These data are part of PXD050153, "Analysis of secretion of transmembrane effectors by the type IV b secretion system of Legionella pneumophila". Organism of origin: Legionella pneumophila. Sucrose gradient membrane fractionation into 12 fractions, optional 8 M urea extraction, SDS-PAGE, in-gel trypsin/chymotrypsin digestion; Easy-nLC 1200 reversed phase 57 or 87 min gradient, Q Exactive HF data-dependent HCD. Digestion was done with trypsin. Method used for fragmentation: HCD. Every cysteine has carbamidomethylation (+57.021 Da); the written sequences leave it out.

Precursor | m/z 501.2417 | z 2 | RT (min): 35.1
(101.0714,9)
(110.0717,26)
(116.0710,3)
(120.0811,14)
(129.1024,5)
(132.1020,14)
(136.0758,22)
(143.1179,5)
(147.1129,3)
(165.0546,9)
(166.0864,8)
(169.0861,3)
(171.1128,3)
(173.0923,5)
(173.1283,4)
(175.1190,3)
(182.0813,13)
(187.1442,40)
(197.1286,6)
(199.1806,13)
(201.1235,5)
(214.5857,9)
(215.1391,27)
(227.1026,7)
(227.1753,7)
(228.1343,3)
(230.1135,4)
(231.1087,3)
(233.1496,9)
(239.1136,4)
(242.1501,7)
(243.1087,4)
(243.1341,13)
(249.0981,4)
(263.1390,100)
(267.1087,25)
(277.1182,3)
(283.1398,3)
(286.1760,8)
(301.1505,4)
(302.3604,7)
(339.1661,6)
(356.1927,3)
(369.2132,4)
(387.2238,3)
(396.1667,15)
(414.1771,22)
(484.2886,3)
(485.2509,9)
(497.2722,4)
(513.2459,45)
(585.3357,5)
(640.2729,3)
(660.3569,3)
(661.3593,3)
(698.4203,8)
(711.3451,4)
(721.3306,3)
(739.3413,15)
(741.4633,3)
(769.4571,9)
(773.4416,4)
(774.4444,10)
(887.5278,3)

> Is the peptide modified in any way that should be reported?
No, nothing to report.

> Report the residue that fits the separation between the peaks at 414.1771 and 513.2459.
Between the peaks lies a gap of 99.0688, matching valine (V), for which the residue mass is 99.0684.

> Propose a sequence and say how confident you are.
HEFVPEPF
Conf.: firm, 98%

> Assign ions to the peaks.
H immonium	110.07
F immonium	120.08
y1	166.09
int. VP	197.13
int. PE	227.10
a2	239.11
b2-H2O	249.10
y2	263.14
b2	267.11
int. EF	277.12
b3-H2O	396.17
b3	414.18
a4	485.25
b4	513.25
a6	711.35
b6-H2O	721.33
b6	739.34

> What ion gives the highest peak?
m/z 263.1390 represents y2, namely the last 2 residues (PF), charge 1+.

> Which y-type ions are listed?
y1 and y2.

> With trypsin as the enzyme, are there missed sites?
Missed sites: 0.